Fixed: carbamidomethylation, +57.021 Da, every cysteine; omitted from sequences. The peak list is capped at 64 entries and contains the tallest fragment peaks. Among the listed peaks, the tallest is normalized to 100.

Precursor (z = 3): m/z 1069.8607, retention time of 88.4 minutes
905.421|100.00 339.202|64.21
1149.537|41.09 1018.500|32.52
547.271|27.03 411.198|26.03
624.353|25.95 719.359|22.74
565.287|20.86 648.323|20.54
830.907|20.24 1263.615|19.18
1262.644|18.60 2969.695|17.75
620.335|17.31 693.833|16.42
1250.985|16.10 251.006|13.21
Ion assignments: 339.202 int PLQ; 411.198 int PNAQ; 547.271 y5; 624.353 b5; 648.323 y6; 719.359 y7; 905.421 y9; 1018.500 y10; 1149.537 y11; 1262.644 y12
Top candidate: WVPLQPEFIDYPNAQFLMIGEATDDLGK (prob. 0.90)
Modified residues: none
Chemical formula: C149H219N33O44S
Monoisotopic mass: 3206.5634 Da
Intensity explained: 73%
Cleavages seen: 8 of 27
Protein match: BTB domain transcription factor (ASPBRDRAFT_178093, A0A1L9UKB6)
Position in protein: 561-588
Order not shown by the fragments: W1-Q5, P6-F16, G20-E21, D24-K28

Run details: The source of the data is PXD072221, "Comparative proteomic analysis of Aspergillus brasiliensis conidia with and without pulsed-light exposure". The biological material was derived from Aspergillus brasiliensis CBS 101740. Proteins briefly migrated in SDS-PAGE, excised as a single band, cysteines alkylated, trypsin digested; label-free LC-MS/MS on a Q Exactive HF. The peptides result from digestion with trypsin. Instrument of acquisition: Q Exactive HF.